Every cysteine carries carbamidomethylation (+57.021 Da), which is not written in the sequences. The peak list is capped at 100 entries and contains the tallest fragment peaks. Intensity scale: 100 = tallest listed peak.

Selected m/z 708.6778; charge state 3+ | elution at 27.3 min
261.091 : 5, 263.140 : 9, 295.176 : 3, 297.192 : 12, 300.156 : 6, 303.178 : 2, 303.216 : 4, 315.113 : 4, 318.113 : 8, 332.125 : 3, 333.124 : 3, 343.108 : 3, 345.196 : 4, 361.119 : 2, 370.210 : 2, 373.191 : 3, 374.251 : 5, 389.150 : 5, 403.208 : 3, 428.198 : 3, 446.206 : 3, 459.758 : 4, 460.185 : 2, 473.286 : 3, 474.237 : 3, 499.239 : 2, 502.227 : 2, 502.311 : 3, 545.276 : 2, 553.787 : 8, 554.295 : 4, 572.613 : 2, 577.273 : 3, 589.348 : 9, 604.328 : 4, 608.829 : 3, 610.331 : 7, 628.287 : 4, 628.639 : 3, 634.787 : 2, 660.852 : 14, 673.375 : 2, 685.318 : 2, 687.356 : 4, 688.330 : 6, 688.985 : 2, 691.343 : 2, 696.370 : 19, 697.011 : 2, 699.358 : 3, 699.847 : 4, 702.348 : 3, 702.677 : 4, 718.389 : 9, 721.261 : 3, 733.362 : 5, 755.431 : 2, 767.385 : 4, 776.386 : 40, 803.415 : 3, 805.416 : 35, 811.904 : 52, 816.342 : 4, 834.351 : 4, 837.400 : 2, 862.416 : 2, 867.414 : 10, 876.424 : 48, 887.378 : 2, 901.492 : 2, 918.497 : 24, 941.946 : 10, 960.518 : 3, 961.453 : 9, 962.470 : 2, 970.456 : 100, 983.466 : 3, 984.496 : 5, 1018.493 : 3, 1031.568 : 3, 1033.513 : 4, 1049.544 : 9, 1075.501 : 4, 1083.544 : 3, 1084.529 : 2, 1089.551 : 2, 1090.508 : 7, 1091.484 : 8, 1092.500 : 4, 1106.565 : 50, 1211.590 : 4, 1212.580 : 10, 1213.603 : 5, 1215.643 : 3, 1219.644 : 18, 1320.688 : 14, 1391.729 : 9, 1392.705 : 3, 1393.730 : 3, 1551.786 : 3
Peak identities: {"y2": 303.216, "y3": 374.251, "y4": 502.311, "y5": 589.348, "y5^2": 295.176, "y6": 718.389, "y7": 805.416, "y7^2": 403.208, "y8": 918.497, "y8^2": 459.758, "y9": 1049.544, "y10": 1106.565, "y10^2": 553.787, "y11": 1219.644, "y11^2": 610.331, "y12": 1320.688, "y12^2": 660.852, "y13": 1391.729, "y13^2": 696.370, "y14": 1551.786, "y14^2": 776.386, "y15^2": 811.904, "y16^2": 876.424, "y17^2": 941.946, "y18^2": 970.456, "b4": 373.191, "b5": 502.227, "b11": 1075.501, "y10-NH3": 1089.551, "y10-NH3^2": 545.276, "y13-H2O^2": 687.356, "y14-H2O^2": 767.385, "y16-H2O^2": 867.414, "y18-H2O^2": 961.453, "y19-NH3^2": 1018.493, "b9-H2O": 887.378, "a4": 345.196, "a5": 474.237, "precursor-H2O^3": 702.677, "int. ME": 261.091, "int. CAT-H2O": 315.113, "int. GME": 318.113, "int. MEA": 332.125, "int. CAT": 333.124, "int. EAC-H2O": 343.108, "int. EAC": 361.119, "int. GMEA": 389.150, "int. CATL": 446.206}
Likeliest peptide: ALGMEACATLGMLSESQAKR
Reliability: 99%
Close rivals: -
Modified residues: only the fixed ones | Formula: C86H150N26O30S3 | Calculated mass: 2123.0173 Da | Error: -2.7 ppm | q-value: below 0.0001 | Protein: Biotin synthase (bioB, Q1DCV9) | Residues: 149-168 | Order taken from the database: A1-L2, K19-R20

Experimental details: The sample under study is from Myxococcus xanthus DK 1622. The sample: strain: DK1622 background; material: cells. Protein cleavage by trypsin. Instrument: Orbitrap Exploris 480; fragmentation: HCD.